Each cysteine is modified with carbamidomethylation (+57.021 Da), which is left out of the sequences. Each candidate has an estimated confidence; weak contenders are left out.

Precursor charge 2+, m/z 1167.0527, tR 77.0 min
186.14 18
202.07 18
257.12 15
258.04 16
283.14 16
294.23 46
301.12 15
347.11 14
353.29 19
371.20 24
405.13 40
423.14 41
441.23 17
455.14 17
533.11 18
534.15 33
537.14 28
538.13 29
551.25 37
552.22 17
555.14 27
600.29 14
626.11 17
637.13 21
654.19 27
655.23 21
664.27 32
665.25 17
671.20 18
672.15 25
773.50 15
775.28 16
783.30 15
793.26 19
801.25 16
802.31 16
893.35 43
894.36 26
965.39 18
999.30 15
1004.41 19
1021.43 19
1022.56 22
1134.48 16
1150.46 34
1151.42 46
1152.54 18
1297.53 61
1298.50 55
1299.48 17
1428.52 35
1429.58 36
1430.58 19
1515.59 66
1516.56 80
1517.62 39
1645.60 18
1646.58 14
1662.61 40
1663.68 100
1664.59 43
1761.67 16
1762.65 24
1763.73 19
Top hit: AGGANSNVFSMFEQTQIQEFK
How sure: 99%
Other candidates: nothing close
Molecular formula: C102H153N27O34S; Monoisotopic mass: 2332.0794 Da; Precursor error: +4.9 ppm; Explained intensity: 52%; Bond coverage: 14 of 20; Source protein: Myosin regulatory light chain 2, ventricular/cardiac muscle isoform (MYL2, P10916); Protein's organism: Homo sapiens; Order not shown by the fragments: A1-A4, S6-N7, T15-Q16, F20-K21
Ions assigned: y2 at 294.23, y3 at 423.14, y4 at 551.25, y5 at 664.27, y7 at 893.35, y8 at 1021.43, y9 at 1150.46, y10 at 1297.53, y11 at 1428.52, y12 at 1515.59, y13 at 1662.61, y14 at 1761.67, b4 at 257.12, b5 at 371.20, b8 at 671.20, y3-18 at 405.13, y4-18 at 533.11, y4-17 at 534.15, y6-17 at 775.28, y8-17 at 1004.41, y13-17 at 1645.60, b7-17 at 555.14, b8-17 at 654.19, b9-17 at 801.25, y4 isotope at 552.22, y5 isotope at 665.25, y7 isotope at 894.36, y10 isotope at 1298.50, y11 isotope at 1429.58, y13-17 isotope at 1646.58

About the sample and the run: Biological source: Homo sapiens. Sample details: material: skeletal muscle biopsy; clinical group: healthy (no neuromuscular disorder); extract: whole tissue protein lysate, tryptic digest. The digest was prepared with trypsin. How were the spectra acquired? On Orbitrap Fusion Lumos, using HCD. The fragment scans are low resolution (about ±0.5 m/z).